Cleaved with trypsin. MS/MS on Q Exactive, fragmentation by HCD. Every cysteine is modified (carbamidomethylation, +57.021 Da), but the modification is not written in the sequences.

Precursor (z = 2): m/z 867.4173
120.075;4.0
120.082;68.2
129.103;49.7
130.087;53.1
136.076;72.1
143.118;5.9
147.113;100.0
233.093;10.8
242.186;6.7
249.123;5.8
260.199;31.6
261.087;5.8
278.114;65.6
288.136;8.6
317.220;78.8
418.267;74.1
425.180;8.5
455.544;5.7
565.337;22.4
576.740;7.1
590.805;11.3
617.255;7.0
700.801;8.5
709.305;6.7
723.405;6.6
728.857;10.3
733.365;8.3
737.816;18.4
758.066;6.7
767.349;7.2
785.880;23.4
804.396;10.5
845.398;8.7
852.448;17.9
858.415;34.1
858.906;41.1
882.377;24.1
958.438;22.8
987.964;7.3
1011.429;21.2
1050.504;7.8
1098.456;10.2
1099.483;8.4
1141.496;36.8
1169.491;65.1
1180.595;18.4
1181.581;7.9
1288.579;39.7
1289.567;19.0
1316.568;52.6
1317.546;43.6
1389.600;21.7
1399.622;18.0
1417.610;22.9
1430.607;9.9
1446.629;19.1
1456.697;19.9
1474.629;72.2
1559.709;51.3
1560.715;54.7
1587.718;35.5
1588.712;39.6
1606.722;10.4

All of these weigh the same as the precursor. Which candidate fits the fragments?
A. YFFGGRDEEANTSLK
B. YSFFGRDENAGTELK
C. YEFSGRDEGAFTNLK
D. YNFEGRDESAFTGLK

Pick D, YNFEGRDESAFTGLK.

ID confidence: firm, 99%
Annotated peaks: y1 (147.113) | y2 (260.199) | y3 (317.220) | y4 (418.267) | y5 (565.337) | y7 (723.405) | y8 (852.448) | y11 (1180.595) | y11 2+ (590.805) | y13 (1456.697) | y13 2+ (728.857) | y14 2+ (785.880) | b2 (278.114) | b3 (425.180) | b6 (767.349) | b7 (882.377) | b8 (1011.429) | b9 (1098.456) | b10 (1169.491) | b11 (1316.568) | b12 (1417.610) | b12 2+ (709.305) | b13 (1474.629) | b13 2+ (737.816) | b14 (1587.718) | y1-H2O (129.103) | y1-NH3 (130.087) | y2-H2O (242.186) | b2-NH3 (261.087) | b10-NH3 2+ (576.740) | b12-NH3 2+ (700.801) | a10 (1141.496) | a13 (1446.629) | a14 (1559.709) | parent-H2O 2+ (858.415) | parent-NH3 2+ (858.906) | internal FT (249.123) | immonium F (120.082) | immonium Y (136.076) | a14 M+1 (1560.715) | b14 M+1 (1588.712)